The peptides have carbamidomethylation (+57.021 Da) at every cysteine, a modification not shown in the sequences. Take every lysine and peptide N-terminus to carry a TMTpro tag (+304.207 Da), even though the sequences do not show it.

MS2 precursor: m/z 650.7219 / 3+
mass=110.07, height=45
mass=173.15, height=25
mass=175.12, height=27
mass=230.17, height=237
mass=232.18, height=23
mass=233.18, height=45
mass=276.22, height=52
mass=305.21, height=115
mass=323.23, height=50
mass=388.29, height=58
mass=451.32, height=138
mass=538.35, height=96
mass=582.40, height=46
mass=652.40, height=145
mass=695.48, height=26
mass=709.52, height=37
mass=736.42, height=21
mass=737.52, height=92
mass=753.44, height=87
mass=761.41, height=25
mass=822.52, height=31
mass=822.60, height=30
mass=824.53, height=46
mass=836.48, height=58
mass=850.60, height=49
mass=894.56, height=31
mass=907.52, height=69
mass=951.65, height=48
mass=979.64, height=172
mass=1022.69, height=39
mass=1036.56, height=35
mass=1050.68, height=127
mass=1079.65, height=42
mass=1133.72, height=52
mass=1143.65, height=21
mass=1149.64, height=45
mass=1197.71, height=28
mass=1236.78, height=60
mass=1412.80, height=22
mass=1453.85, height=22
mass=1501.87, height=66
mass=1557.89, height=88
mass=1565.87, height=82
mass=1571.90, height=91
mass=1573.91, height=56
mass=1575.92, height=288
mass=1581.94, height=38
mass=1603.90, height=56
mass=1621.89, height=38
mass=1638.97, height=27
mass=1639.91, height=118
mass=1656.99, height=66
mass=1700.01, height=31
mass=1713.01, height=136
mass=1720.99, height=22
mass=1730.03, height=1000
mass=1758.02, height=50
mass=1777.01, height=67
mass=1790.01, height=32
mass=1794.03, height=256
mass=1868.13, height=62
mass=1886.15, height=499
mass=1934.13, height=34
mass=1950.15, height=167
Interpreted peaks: 451.32 y(1) +K, 538.35 y(2) +S, 652.40 y(3) +N, 753.44 y(4) +T, 737.52 b(1) +K, 850.60 b(2) +L, 979.64 b(3) +E, 1050.68 b(4) +A, 1197.71 b(5) +M(+15.99), 1412.80 b(7) +TN, 736.42 y(4)-NH3, 836.48 y(5)-CH4SO, 907.52 y(6)-CH4SO, 1036.56 y(7)-CH4SO, 1149.64 y(8)-CH4SO, 1133.72 b(5)-CH4SO, 709.52 a(1), 822.60 a(2), 951.65 a(3), 1022.69 a(4), 1950.15 precursor, 305.21 cleaved tag
Matches: {"KLEAM(+15.99)TNSK": "secure"}
PTMs: oxidation on M5; Elemental formula: C66[13C]21H151N15[15N]6O25S; Error: +0.1 ppm; Explained intensity: 29%; Bonds covered: 8 of 8; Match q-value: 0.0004; From protein: Vinculin (VCL, A0A9F2N7E9); Precursor neutral mass: 1949.144 Da; Residues the ladder does not order: none

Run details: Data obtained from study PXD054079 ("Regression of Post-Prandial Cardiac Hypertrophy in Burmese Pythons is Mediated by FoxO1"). organism=Python bivittatus. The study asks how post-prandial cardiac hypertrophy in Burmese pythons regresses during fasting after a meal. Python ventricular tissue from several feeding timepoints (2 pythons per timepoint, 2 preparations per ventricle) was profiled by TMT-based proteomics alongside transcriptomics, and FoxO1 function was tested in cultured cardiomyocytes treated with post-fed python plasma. Experimental condition: material: heart ventricle tissue; mixed: pooled feeding timepoints (TMT multiplex). The proteins were cleaved with trypsin. Data acquired on Q Exactive HF-X. Fragment peaks have been charge-reduced to 1+ wherever their charge could be determined.